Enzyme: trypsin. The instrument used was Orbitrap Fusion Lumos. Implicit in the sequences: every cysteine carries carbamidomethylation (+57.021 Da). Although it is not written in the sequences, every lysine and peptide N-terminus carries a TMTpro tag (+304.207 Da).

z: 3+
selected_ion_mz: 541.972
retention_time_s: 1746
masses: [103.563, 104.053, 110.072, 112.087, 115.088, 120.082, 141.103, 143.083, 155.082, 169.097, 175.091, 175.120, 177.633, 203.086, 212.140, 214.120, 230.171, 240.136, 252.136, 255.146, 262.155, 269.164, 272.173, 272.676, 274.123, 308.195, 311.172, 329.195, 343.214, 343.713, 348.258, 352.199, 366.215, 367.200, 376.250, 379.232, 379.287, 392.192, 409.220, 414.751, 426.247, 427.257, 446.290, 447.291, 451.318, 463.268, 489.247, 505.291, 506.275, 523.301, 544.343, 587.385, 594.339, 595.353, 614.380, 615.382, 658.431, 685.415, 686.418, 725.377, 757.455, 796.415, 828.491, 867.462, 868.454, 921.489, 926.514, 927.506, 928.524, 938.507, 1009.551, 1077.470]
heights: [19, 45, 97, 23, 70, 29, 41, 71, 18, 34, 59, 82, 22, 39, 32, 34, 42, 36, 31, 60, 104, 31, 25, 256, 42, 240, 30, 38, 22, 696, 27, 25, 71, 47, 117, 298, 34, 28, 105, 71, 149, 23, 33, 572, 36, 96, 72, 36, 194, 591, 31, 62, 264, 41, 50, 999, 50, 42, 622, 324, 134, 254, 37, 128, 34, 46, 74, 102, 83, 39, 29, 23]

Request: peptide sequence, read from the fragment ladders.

Precursor at m/z 541.972 and 3+, hence neutral mass 1622.894 Da.

From the C-terminus, the y series, with water plus one proton (19.018) as its origin:
y1 175.120: +156.102 = R
y2 272.173: +97.053 = P
y3 329.195: +57.022 = G
y4 426.247: +97.052 = P
y5 523.301: +97.054 = P
y6 594.339: +71.038 = A
y7 725.377: +131.038 = M
y8 796.415: +71.038 = A
y9 867.462: +71.047 = A
From the end of the y ladder to the whole peptide (MH+): 756.44 = a gap, left open

b series, read from the N-terminus, starting from a proton (1.007):
b1 376.250: +375.243 = A with the terminal +304.21
b2 447.291: +71.041 = A
b3 544.343: +97.052 = P
b4 615.382: +71.039 = A
b5 686.418: +71.036 = A
b6 757.455: +71.037 = A
b7 828.491: +71.036 = A

The matching sequence is AAPAAAAAMAPPGPR, which has a calculated mass of 1622.889 Da.

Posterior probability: 99%
Labelled peaks: {"104.053": "immonium M", "112.087": "immonium R-NH3", "115.088": "internal-AA-CO", "141.103": "internal-AP-CO", "143.083": "internal-AA", "155.082": "internal-PG", "169.097": "internal-AP", "175.091": "internal-AM-CO", "175.120": "y1", "203.086": "internal-AM", "214.120": "internal-AAA", "240.136": "internal-APA", "252.136": "internal-PPG", "255.146": "y2-NH3", "262.155": "y5^2+", "272.173": "y2", "274.123": "internal-AAM", "311.172": "internal-APAA", "329.195": "y3", "348.258": "a1", "376.250": "b1", "409.220": "y4-NH3", "426.247": "y4", "447.291": "b2", "506.275": "y5-NH3", "523.301": "y5", "544.343": "b3", "587.385": "a4", "594.339": "y6", "615.382": "b4", "686.418": "b5", "725.377": "y7", "757.455": "b6", "796.415": "y8", "828.491": "b7", "867.462": "y9"}